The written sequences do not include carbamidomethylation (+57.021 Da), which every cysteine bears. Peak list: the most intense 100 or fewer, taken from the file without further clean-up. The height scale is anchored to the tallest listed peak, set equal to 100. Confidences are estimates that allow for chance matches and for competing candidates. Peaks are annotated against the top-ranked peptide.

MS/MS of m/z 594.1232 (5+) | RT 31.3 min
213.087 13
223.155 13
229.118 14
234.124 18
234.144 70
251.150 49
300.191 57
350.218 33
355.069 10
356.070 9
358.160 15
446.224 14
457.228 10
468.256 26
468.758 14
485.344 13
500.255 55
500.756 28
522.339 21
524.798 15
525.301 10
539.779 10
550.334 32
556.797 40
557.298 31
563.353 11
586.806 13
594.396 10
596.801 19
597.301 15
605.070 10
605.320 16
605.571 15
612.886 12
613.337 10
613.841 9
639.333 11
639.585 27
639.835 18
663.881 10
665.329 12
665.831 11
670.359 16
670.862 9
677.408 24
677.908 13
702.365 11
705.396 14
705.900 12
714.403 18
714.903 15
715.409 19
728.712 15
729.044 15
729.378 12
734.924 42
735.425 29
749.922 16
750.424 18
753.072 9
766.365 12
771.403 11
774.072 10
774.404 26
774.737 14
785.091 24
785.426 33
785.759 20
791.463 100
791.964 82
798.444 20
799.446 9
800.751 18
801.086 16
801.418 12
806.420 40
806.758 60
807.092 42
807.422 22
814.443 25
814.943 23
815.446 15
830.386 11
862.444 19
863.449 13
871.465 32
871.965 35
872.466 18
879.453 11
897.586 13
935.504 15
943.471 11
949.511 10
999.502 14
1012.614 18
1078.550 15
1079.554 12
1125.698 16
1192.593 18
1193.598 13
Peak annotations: {"234.144": "y2", "300.191": "b3", "350.218": "VIH internal", "446.224": "y4", "468.256": "y8-64(2+)", "468.758": "y8-64(2+) M+1", "500.255": "y8(2+)", "500.756": "y8(2+) M+1", "522.339": "a5", "524.798": "y9-64(2+)", "525.301": "y9-64(2+) M+1", "550.334": "b5", "556.797": "y9(2+)", "557.298": "y9(2+) M+1", "613.337": "y10(2+)", "613.841": "y10(2+) M+1", "663.881": "b12(2+)", "670.359": "y11(2+)", "670.862": "y11(2+) M+1", "705.396": "b13-18(2+)", "705.900": "b13-18(2+) M+1", "714.403": "b13(2+)", "714.903": "b13(2+) M+1", "715.409": "y6", "749.922": "b14(2+)", "750.424": "b14(2+) M+1", "774.072": "y20(3+)", "774.404": "y20(3+) M+1", "774.737": "y20(3+) M+2", "798.444": "y7-64", "799.446": "y7-64 M+1", "806.420": "y21(3+)", "806.758": "y21(3+) M+1", "807.092": "y21(3+) M+2", "807.422": "y21(3+) M+3", "814.443": "b15(2+)", "814.943": "b15(2+) M+1", "815.446": "b15(2+) M+2", "862.444": "y7", "863.449": "y7 M+1", "871.465": "b16(2+)", "871.965": "b16(2+) M+1", "872.466": "b16(2+) M+2", "935.504": "y8-64", "999.502": "y8"}
Assignment: SLVIHPPRPELSTAENILHM[+15.9949]LRPDSK
Reliability: confident
Calculated mass: 2965.5808 Da | Mass error: -0.4 ppm | Bond coverage: 14 of 25 | Residues the ladder does not order: S1-V3, I4-H5, P7-S12, L21-R22, P23-D24, S25-K26

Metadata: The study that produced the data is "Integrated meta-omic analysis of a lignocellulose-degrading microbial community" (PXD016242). The sample: organism: SEM1b microbial consortium (Ruminiclostridium thermocellum, Coprothermobacter proteolyticus, Methanothermobacter thermautotrophicus and others); material: cells from culture; medium: spruce cellulose medium; time: 18 h. The peptides result from digestion with trypsin. Fragmentation: HCD; instrument: Q Exactive.